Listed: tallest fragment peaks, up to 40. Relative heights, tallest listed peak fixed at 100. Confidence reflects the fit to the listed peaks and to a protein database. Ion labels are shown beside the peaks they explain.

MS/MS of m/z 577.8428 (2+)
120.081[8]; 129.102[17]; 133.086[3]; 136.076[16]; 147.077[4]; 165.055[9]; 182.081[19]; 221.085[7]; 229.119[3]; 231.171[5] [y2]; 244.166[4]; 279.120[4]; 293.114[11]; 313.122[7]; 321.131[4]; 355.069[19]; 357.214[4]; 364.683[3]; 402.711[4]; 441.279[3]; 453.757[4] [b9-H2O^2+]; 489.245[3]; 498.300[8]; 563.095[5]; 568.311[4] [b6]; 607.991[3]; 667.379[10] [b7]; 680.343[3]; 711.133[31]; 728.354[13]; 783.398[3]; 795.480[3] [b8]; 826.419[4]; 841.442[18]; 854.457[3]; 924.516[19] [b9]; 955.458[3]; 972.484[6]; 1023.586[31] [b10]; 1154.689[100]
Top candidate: GPDKGLVKEVL (probable)
Mods: none
Calculated monoisotopic mass: 1153.6707 Da
Precursor mass error: +0.3 ppm
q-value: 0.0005
From protein: Unconventional myosin-Ie (MYO1E, Q12965)
Position in protein: 802-812
Organism: Homo sapiens
Probable second peptide in the scan: KIDENQLMY/2 at m/z 577.28, with y1 182.08, y2 313.12, b3 357.21, b6 728.35, b7 841.44, b8 972.48

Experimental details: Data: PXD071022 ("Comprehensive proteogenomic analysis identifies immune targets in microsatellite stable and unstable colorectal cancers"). Organism of origin: Homo sapiens. Conditions of this sample: material: primary tumor tissue (colon); clinical group: colorectal adenocarcinoma; extract: HLA class I peptides (W6/32 immunoprecipitation). Protease treatment was omitted before the peptides were measured. The mass spectrometer used for acquisition was Orbitrap Ascend.